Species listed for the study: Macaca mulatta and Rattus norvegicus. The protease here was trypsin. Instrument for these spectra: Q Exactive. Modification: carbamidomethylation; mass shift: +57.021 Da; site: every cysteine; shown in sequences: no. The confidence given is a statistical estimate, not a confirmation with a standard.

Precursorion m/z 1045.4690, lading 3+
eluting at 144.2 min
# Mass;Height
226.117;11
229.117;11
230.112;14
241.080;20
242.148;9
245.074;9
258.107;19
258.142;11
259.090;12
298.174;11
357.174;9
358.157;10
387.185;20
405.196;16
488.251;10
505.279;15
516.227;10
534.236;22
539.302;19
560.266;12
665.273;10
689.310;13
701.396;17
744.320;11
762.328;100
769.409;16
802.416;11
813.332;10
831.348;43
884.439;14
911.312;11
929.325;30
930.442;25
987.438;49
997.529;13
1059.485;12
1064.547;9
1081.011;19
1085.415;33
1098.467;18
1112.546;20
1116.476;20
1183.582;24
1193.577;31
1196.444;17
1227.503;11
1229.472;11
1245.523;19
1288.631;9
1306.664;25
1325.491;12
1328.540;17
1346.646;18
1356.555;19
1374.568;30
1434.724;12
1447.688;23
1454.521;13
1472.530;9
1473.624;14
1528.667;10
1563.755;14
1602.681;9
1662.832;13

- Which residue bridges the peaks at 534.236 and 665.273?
  Observed 131.037, residue mass 131.040, matched to methionine (M).

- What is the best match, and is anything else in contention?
  FKTQPVTFDEIQEVEEEGVS(ph)PMEEEK (firm)

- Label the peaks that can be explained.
  y(3)+	405.196
y(4)+	534.236
y(5)+	665.273
y(6)+	762.328
y(7)+	929.325
y(9)+	1085.415
y(12)+	1472.530
b(4)+	505.279
b(6)+	701.396
b(9)+	1064.547
b(10)+	1193.577
b(11)+	1306.664
b(12)+	1434.724
b(13)+	1563.755
b(14)+	1662.832
y(2)-H2O+	258.142
y(3)-H2O+	387.185
y(4)-H2O+	516.227
y(6)-H2O+	744.320
y(7)-H3PO4+	831.348
y(7)-H2O+	911.312
y(9)-H3PO4+	987.438
y(10)-H3PO4+	1116.476
y(10)-H2O+	1196.444
y(11)-H3PO4+	1245.523
y(11)-H2O+	1325.491
y(12)-H3PO4+	1374.568
y(12)-H2O+	1454.521
y(13)-H3PO4+	1473.624
y(14)-H3PO4+	1602.681
b(4)-NH3+	488.251
b(11)-H2O+	1288.631
QP internal	226.117
EV internal	229.117
TQ internal	230.112
EE-H2O internal	241.080
IQ internal	242.148
DE internal	245.074
QE internal	258.107
EE internal	259.090
PVT internal	298.174
QEV internal	357.174
DEI internal	358.157
PVTFD internal	560.266
PVTFDE internal	689.310